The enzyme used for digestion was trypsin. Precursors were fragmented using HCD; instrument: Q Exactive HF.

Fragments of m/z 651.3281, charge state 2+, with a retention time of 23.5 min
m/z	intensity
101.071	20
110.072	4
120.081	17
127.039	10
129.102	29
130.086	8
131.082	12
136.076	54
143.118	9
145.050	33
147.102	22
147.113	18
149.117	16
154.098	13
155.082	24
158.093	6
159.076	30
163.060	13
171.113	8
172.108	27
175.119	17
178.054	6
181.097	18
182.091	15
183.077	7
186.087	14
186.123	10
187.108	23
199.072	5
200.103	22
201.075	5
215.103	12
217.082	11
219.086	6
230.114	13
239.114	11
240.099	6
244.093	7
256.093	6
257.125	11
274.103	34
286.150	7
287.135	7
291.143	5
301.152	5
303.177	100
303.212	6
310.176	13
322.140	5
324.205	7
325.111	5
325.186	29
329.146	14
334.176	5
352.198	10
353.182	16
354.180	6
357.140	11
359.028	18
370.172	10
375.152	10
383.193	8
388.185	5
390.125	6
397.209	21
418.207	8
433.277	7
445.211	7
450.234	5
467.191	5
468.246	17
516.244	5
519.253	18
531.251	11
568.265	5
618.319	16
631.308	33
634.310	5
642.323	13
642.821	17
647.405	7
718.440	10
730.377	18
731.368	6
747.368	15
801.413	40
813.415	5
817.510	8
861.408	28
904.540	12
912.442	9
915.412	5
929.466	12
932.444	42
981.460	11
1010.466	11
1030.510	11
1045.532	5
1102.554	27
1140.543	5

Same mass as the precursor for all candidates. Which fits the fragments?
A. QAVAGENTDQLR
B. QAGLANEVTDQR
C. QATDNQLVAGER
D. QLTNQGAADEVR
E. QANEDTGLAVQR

Chosen: B (QAGLANEVTDQR). Looking at matched b and y ions, we get 4 for A, 12 for B, 4 for C, 2 for D and 4 for E.

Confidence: 0.99
Assigned peaks: 175.119 y(1)+; 303.177 y(2)+; 418.207 y(3)+; 519.253 y(4)+; 618.319 y(5)+; 747.368 y(6)+; 861.408 y(7)+; 932.444 y(8)+; 1045.532 y(9)+; 1102.554 y(10)+; 200.103 b(2)+; 257.125 b(3)+; 158.093 y(1)-NH3+; 286.150 y(2)-NH3+; 915.412 y(8)-NH3+; 182.091 b(2)-H2O+; 183.077 b(2)-NH3+; 239.114 b(3)-H2O+; 240.099 b(3)-NH3+; 352.198 b(4)-H2O+; 353.182 b(4)-NH3+; 981.460 b(10)-H2O+; 101.071 a(1)+; 172.108 a(2)+; 642.323 parent-H2O++; 642.821 parent-H2O++ M+1
Likely co-fragmented peptide: TGDTQAVYASYK [z=2] - 147.113 y(1)+; 159.076 b(2)+; 274.103 b(3)+; 310.176 y(2)+; 375.152 b(4)+; 397.209 y(3)+; 468.246 y(4)+; 631.308 y(5)+; 730.377 y(6)+; 801.413 y(7)+